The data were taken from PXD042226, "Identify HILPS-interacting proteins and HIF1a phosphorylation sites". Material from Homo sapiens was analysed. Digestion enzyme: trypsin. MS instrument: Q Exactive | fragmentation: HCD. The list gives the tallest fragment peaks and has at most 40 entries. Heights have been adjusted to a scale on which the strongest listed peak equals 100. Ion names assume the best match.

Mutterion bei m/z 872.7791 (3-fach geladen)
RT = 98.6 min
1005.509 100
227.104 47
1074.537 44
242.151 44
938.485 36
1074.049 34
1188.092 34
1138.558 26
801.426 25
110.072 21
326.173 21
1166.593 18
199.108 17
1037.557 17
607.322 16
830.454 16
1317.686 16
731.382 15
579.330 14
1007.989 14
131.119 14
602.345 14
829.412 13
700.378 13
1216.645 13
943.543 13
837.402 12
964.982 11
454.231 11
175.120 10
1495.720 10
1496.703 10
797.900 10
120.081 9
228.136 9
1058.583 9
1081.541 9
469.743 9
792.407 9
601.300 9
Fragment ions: y17^2+ 1005.509; b2 242.151; y18^2+ 1074.049; y20^2+ 1188.092; y19^2+ 1138.558; Imm-H 110.072; b5 607.322; y6 830.454; y11 1317.686; y5 731.382; a5 579.330; b18^2+ 1007.989; y4 602.345; y10 1216.645; y7 943.543; b15^2+ 837.402; y1 175.120; internal QV 228.136; y8 1058.583
Possible identities:
  LQVEHPVTEMITGTDLVEWQLR, carrying a sodium ion in place of a proton (+21.982 Da) at an undetermined site [0.90]
Neutral mass: 2615.315 Da